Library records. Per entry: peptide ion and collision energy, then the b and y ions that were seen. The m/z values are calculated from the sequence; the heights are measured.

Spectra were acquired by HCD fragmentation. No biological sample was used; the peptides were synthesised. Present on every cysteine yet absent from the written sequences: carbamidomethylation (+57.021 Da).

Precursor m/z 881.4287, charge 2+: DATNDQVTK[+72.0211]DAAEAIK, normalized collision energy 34
147.113   29 = y1
187.071   25 = b2
260.197   13 = y2
288.119   14 = b3
331.234   21 = y3
460.277   23 = y4
517.189   11 = b5
531.314   17 = y5
602.351   29 = y6
645.247   5 = b6
717.378   41 = y7
744.316   5 = b7
917.494   26 = y8
1018.542   100 = y9
1117.610   34 = y10
1245.668   12 = y11
1360.695   14 = y12

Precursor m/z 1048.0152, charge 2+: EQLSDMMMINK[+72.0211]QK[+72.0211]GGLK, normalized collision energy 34
147.113   21 = y1
258.108   76 = b2
260.197   8 = y2
317.218   8 = y3
371.193   18 = b3
374.240   50 = y4
458.225   9 = b4
574.356   67 = y5
702.414   35 = y6
902.531   42 = y7
1016.573   100 = y8
1129.658   58 = y9
1260.698   82 = y10
1391.739   53 = y11
1522.779   17 = y12
1637.806   14 = y13
1724.838   25 = y14
1837.922   12 = y15

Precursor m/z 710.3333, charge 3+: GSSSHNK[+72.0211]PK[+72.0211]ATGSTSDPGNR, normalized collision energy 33
145.061   2 = b2
175.119   5 = y1
222.122   2 = y4^2+
385.675   3 = b7^2+
443.236   100 = y4
456.184   3 = b5
534.259   15 = b9^2+
558.263   4 = y5
569.778   6 = b10^2+
570.227   5 = b6
645.295   9 = y6
648.813   4 = b12^2+
746.343   7 = y7
770.343   29 = b7
833.375   8 = y8
867.396   5 = b8
890.396   23 = y9
991.444   21 = y10
1062.481   10 = y11
1067.512   7 = b9
1138.549   4 = b10

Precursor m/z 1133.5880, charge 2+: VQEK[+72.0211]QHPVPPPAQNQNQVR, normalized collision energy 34
228.134   6 = b2
357.177   6 = b3
557.293   10 = b4
576.299   4 = y10^2+
624.826   4 = y11^2+
685.352   6 = b5
758.390   3 = y6
791.416   3 = y14^2+
822.410   28 = b6
919.463   12 = b7
1018.532   22 = b8
1054.539   5 = y9
1151.592   12 = y10
1248.644   100 = y11
1347.713   6 = y12
1444.766   58 = y13
1581.824   7 = y14

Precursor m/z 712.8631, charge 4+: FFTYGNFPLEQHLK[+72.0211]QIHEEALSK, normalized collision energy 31
147.113   24 = y1
234.145   26 = y2
295.144   30 = b2
347.229   7 = y3
396.192   12 = b3
407.209   7 = y7^2+
418.266   6 = y4
547.309   10 = y5
616.277   1 = b5
625.671   1 = y15^3+
658.021   35 = y16^3+
676.351   15 = y6
707.044   12 = y17^3+
730.320   1 = b6
752.910   1 = y12^2+
813.410   23 = y7
816.939   8 = y13^2+
818.420   6 = y20^3+
852.103   6 = y21^3+
872.436   1 = b21^3+
877.388   2 = b7
881.460   2 = y14^2+
926.494   3 = y8
938.002   8 = y15^2+
986.529   100 = y16^2+
1054.553   1 = y9
1060.063   5 = y17^2+
1087.525   1 = b9
1117.084   9 = y18^2+
1145.595   5 = y19^2+
1151.568   4 = b18^2+
1254.669   11 = y10
1367.753   3 = y11
1504.812   1 = y12

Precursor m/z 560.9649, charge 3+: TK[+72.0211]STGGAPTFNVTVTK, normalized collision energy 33
147.113   91 = y1
248.160   51 = y2
302.171   64 = b2
347.229   28 = y3
448.277   47 = y4
503.782   100 = y9^2+
547.345   31 = y5
604.294   54 = b6
661.388   63 = y6
675.331   31 = b7
808.456   85 = y7
909.504   78 = y8
1006.557   40 = y9

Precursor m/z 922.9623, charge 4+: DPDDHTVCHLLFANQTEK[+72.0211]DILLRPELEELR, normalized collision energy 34
175.119   34 = y1
213.087   9 = b2
288.203   49 = y2
328.114   11 = b3
417.246   9 = y3
443.141   6 = b4
580.200   5 = b5
634.372   6 = y10^2+
659.372   9 = y5
681.247   5 = b6
690.914   56 = y11^2+
723.390   4 = y17^3+
748.428   11 = y12^2+
780.316   9 = b7
848.486   25 = y13^2+
885.468   22 = y7
913.007   35 = y14^2+
963.531   56 = y15^2+
1027.560   25 = y16^2+
1084.582   64 = y17^2+
1120.100   100 = y18^2+
1193.634   93 = y19^2+
1250.176   59 = y20^2+
1306.718   14 = y21^2+
1380.821   5 = y11

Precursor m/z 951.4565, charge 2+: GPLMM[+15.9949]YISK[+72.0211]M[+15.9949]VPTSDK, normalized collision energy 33
147.113   6 = y1
155.081   27 = b2
262.140   7 = y2
268.166   28 = b3
349.172   17 = y3
399.206   5 = b4
450.219   8 = y4
546.241   4 = b5
547.272   100 = y5
597.308   1 = y10^2+
646.341   13 = y6
709.305   6 = b6
777.374   1 = b13^2+
793.376   9 = y7
822.389   5 = b7
993.492   7 = y8
1080.524   31 = y9
1109.537   1 = b9
1193.608   16 = y10
1256.572   2 = b10
1355.641   2 = b11
1356.672   15 = y11
1503.707   6 = y12
1634.747   2 = y13

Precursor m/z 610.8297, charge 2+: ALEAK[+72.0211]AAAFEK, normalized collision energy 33
147.113   23 = y1
185.128   80 = b2
276.155   19 = y2
314.171   26 = b3
385.208   9 = b4
418.729   12 = y7^2+
423.224   37 = y3
494.261   41 = y4
565.298   50 = y5
575.311   2 = y10^2+
585.324   4 = b5
636.335   100 = y6
656.361   2 = b6
727.398   2 = b7
798.436   1 = b8
836.451   50 = y7
907.488   76 = y8
945.504   1 = b9
1036.531   73 = y9
1149.615   1 = y10

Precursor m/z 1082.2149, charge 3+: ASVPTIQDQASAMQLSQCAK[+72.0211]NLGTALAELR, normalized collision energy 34
159.076   3 = b2
175.119   24 = y1
258.145   2 = b3
288.203   42 = y2
355.198   2 = b4
417.246   21 = y3
456.245   2 = b5
488.283   29 = y4
569.329   2 = b6
601.367   22 = y5
672.404   22 = y6
697.388   1 = b7
773.452   18 = y7
830.473   100 = y8
940.473   2 = b9
943.557   36 = y9
1011.511   5 = b10
1057.600   62 = y10
1098.543   3 = b11
1169.580   3 = b12
1257.716   34 = y11
1300.620   2 = b13
1328.753   28 = y12
1428.679   1 = b14
1541.763   1 = b15

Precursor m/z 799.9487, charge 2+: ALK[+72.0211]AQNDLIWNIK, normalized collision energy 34
147.113   35 = y1
185.128   19 = b2
260.197   18 = y2
374.240   38 = y3
385.245   100 = b3
456.282   12 = b4
560.319   100 = y4
673.403   43 = y5
698.383   8 = b6
786.487   29 = y6
813.410   9 = b7
901.514   11 = y7
1015.557   30 = y8
1143.616   28 = y9
1214.653   54 = y10
1414.769   11 = y11

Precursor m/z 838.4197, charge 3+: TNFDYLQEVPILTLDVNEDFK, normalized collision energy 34
147.113   100 = y1
205.108   51 = y3^2+
216.098   42 = b2
294.181   42 = y2
641.257   25 = b5
751.362   23 = y6
754.341   19 = b6
866.389   58 = y7
979.473   23 = y8
1080.521   38 = y9
1193.605   35 = y10
1403.742   47 = y12